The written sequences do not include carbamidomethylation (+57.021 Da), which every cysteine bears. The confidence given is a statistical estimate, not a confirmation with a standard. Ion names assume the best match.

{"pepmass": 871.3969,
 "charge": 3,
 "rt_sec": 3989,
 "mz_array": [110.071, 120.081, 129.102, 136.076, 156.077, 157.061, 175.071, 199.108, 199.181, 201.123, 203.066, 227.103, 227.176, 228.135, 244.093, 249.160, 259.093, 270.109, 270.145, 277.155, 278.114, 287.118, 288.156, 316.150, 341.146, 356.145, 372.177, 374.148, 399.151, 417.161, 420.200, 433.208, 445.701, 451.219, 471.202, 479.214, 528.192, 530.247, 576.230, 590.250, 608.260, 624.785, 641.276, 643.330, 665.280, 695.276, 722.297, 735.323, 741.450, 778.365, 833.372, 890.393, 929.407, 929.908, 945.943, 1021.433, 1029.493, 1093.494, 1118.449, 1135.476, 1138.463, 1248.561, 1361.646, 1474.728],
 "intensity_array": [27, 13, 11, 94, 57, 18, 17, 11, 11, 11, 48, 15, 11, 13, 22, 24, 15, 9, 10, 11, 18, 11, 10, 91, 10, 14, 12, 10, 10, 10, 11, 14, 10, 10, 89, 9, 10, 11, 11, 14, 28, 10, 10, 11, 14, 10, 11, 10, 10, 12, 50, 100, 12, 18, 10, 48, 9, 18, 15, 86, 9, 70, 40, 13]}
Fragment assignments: y(1) 156.08, y(2) 287.12, y(3) 374.15, y(4) 471.20, y(5) 608.26, y(7) 833.37, y(8) 890.39, y(8)²⁺ 445.70, y(9) 1021.43, y(10) 1135.48, y(11) 1248.56, y(11)²⁺ 624.79, y(12) 1361.65, y(13) 1474.73, y(17)²⁺ 945.94, b(2) 203.07, b(3) 316.15, b(4) 479.21, b(6) 722.30, b(10) 1138.46, y(5)-H2O 590.25, y(10)-NH3 1118.45, b(5)-NH3 576.23, a(2) 175.07, a(3) 288.16, a(4) 451.22, int(LL-CO) 199.18, int(LL) 227.18, int(LN) 228.14, int(NE) 244.09, int(LY-CO) 249.16, int(EE) 259.09, int(LY) 277.16, int(YN) 278.11, int(EEL) 372.18, int(EGTE) 417.16, int(GPQH) 420.20, imm. H 110.07, imm. Y 136.08
Putative peptide: SDLYNEGTEELLLNMGPQHPSMH
Est. probability: 99%
PTMs: none | Monoisotopic mass: 2611.1683 Da | Share of listed intensity explained: 79% | Neutral mass: 2611.169 Da | Peptide ends: one end was not made by the enzyme

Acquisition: Proteins were proteolysed with trypsin. MS instrument: Orbitrap Exploris 480 | fragmentation: HCD.